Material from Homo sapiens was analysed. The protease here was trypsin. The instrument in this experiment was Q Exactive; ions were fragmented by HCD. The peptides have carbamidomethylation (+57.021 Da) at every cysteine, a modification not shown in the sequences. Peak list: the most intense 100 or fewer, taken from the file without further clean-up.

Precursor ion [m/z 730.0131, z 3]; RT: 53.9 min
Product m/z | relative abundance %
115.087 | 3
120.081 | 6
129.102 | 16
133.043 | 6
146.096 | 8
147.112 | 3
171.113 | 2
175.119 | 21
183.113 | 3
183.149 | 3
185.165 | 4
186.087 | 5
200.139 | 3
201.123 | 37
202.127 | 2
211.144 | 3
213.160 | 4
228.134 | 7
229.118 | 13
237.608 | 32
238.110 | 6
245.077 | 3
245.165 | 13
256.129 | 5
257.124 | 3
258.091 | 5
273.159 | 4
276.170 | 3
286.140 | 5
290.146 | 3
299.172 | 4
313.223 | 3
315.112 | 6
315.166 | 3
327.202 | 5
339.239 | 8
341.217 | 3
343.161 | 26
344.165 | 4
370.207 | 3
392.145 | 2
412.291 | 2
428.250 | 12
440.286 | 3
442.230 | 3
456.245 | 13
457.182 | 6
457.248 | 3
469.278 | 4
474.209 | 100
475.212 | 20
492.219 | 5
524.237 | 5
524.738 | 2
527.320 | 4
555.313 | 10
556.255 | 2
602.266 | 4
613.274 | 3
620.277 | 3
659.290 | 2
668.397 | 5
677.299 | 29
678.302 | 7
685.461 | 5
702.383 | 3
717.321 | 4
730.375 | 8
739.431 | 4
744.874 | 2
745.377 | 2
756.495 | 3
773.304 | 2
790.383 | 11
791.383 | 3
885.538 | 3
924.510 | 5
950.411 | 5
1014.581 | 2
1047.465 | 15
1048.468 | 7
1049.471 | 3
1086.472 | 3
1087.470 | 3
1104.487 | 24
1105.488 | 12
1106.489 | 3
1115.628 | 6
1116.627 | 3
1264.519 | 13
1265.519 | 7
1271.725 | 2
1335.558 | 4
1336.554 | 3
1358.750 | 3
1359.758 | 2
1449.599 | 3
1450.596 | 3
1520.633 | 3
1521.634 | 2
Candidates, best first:
* DLGGIVLANACGPCIGQW[+15.9949]DR | 90%
Formula: C92H146N28O30S2 | Calculated mass: 2187.0201 Da | Bond coverage: 18 of 19 | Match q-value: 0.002 | Protein: Aconitate hydratase, mitochondrial (ACO2, Q99798) | Species: Homo sapiens | Precursor neutral mass: 2187.017 Da
Identified fragments: 474.209 y3-H2O | 201.123 a2 | 237.608 y3-H2O 2+ | 677.299 y5 | 343.161 b4 | 1104.487 y9 | 175.119 y1 | 475.212 y3-H2O iso1 | 1047.465 y8 | 456.245 b5 | 1264.519 y10 | 229.118 b2 | 1105.488 y9 iso1 | 428.250 a5 | 790.383 y6 | 555.313 b6 | 678.302 y5 iso1 | 1265.519 y10 iso1 | 1048.468 y8 iso1 | 228.134 int LGG | 133.043 imm C(cam) | 238.110 y3-H2O 2+ iso1 | 315.112 int CGP | 950.411 y7 | 286.140 b3 | 668.397 b7 | 524.237 y8 2+ | 492.219 y3 | 186.087 int AN | 327.202 int GGIV | 258.091 int PC | 924.510 b10 | 739.431 b8 | 1335.558 y11 | 602.266 y4-H2O | 299.172 int LAN | 213.160 int IV | 185.165 int IV-CO | 344.165 b4 iso1 | 527.320 a6 | 1449.599 y12 | 1520.633 y13 | 290.146 y2 | 791.383 y6 iso1 | 257.124 int ANA | 341.217 int LGGI | 370.207 int LANA | 1106.489 y9 iso2 | 1336.554 y11 iso1 | 1450.596 y12 iso1 | 620.277 y4 | 1087.470 y9-NH3 | 315.166 a4 | 1049.471 y8 iso2 | 1086.472 y9-H2O | 457.248 b5 iso1 | 171.113 int LG | 202.127 a2 iso1 | 659.290 y5-H2O | 556.255 int PCIGQ | 1521.634 y13 iso1 | 524.738 y8 2+ iso1